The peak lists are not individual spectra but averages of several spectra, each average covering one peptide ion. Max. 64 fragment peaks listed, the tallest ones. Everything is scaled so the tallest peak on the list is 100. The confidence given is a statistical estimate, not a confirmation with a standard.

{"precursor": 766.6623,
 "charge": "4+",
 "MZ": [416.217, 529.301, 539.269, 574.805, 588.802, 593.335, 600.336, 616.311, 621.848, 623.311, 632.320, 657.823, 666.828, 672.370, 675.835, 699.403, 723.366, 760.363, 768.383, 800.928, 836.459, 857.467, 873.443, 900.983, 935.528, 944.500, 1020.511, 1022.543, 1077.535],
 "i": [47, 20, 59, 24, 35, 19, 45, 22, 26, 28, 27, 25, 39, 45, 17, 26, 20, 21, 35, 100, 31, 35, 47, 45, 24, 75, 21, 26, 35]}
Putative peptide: LN[+0.9840]HHLSGLFGVSSLAWTGHLVHVAIPGSR (99%)
Elemental formula: C140H215N41O37
Calculated monoisotopic mass: 3062.6203 Da
Assigned peaks: 800.928 y15^2; 944.500 y18^2; 539.269 b10^2; 873.443 b8; 416.217 y4; 672.370 y13^2; 600.336 y6; 900.983 y17^2; 666.828 b13-H2O^2; 857.467 y16^2; 1077.535 b10; 588.802 b11^2; 836.459 y8; 623.311 b12-H2O^2; 632.320 b12^2; 699.403 y7; 621.848 y12^2; 1022.543 y20^2; 935.528 y9; 616.311 b5; 760.363 b7; 1020.511 b9; 723.366 b14-H2O^2; 529.301 y5; 593.335 y11^2; 675.835 b13^2

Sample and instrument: Organism: Zea mays. Fragmentation technique: CID.